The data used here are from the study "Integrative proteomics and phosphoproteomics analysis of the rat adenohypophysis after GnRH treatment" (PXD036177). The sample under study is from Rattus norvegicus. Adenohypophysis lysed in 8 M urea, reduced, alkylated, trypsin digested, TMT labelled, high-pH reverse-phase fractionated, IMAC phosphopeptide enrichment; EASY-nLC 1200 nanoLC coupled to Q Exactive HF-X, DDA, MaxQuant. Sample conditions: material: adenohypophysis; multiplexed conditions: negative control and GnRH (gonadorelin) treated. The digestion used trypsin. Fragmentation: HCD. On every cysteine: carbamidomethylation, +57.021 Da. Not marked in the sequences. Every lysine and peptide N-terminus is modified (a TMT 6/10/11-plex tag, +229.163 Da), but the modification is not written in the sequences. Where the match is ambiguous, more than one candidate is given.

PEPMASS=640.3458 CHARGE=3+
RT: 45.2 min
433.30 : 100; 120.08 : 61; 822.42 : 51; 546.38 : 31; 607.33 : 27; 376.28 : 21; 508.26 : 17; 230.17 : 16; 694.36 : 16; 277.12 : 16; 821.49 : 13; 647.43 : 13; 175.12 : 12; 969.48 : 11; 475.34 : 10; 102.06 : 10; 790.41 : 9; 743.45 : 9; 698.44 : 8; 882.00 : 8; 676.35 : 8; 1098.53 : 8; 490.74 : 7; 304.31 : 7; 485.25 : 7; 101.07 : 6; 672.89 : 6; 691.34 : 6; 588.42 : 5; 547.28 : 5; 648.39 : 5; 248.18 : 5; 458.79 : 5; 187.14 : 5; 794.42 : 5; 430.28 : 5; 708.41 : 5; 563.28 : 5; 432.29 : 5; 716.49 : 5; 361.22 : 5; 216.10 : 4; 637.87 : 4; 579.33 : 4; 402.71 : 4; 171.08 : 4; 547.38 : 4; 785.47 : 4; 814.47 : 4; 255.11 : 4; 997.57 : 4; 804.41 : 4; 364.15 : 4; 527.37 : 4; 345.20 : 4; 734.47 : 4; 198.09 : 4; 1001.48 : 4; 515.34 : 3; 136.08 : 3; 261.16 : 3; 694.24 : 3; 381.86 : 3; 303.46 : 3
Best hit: DYVSQFESSTLGK
Confidence in the match: 99%
Mods: only the fixed ones
Chemical formula: C80[13C]8H137N17[15N]2O28
Precursor error: +3.4 ppm
Bonds covered: 12 of 12
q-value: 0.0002
From protein: Apolipoprotein A-I (Apoa1, P04639)
Stretches of unproven order: none
Interpreted peaks:
376.28: y1
433.30: y2
546.38: y3
647.43: y4
734.47: y5
821.49: y6
345.20: b1
508.26: b2
607.33: b3
694.36: b4
822.42: b5
969.48: b6
1098.53: b7
676.35: b4-18
804.41: b5-18
579.33: a3
198.09: int SQ-18
216.10: int SQ
277.12: int FE
364.15: int FES
101.07: immonium Q
102.06: immonium E
120.08: immonium F
136.08: immonium Y
230.17: cleaved tag